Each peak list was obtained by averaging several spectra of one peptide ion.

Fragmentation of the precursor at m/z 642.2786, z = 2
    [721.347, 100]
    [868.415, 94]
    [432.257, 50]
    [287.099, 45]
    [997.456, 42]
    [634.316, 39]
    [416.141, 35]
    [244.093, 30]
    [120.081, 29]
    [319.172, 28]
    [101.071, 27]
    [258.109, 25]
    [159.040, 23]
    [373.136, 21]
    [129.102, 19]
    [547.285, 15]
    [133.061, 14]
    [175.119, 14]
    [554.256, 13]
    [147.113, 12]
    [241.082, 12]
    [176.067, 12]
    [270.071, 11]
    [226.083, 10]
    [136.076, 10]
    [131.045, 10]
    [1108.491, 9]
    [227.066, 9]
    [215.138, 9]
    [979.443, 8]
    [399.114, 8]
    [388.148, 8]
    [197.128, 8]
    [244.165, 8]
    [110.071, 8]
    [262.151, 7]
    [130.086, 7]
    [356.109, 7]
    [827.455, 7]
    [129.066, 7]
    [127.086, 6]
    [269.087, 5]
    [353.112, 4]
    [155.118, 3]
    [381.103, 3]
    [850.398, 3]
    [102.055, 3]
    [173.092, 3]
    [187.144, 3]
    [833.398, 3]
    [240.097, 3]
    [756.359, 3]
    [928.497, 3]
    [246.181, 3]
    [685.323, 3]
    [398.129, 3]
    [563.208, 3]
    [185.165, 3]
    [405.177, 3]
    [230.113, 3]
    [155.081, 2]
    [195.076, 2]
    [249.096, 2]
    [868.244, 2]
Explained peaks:
  175.119 y1 +R
  262.151 y2 +S
  319.172 y3 +G
  432.257 y4 +L
  547.285 y5 +D
  634.316 y6 +S
  721.347 y7 +S
  868.415 y8 +F
  997.456 y9 +E
  159.040 b1 +(+43.01)-D
  287.099 b2 +Q
  416.141 b3 +E
  563.208 b4 +F
  850.398 y8-H2O
  979.443 y9-H2O
  1108.491 y10-NH3
  554.256 y10-H2O++
  269.087 b2-H2O
  270.071 b2-NH3
  398.129 b3-H2O
  399.114 b3-NH3
  131.045 a1
  388.148 a3
  230.113 internal-QE-CO
  240.097 internal-QE-H2O
  258.109 internal-QE
  405.177 internal-QEF
  101.071 Imm-Q
  102.055 Imm-E
  120.081 Imm-F
Suggested sequence: (+43.01)-DQEFSSDLGSR
Posterior probability: 99%
Calculated mass: 1282.5426 Da
Matched intensity: 72%
Protein: Aminopeptidase N (pepN, P04825)
Location: 327-337
Organism: Escherichia coli

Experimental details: The sample was taken from Escherichia coli. Acquired with HCD fragmentation.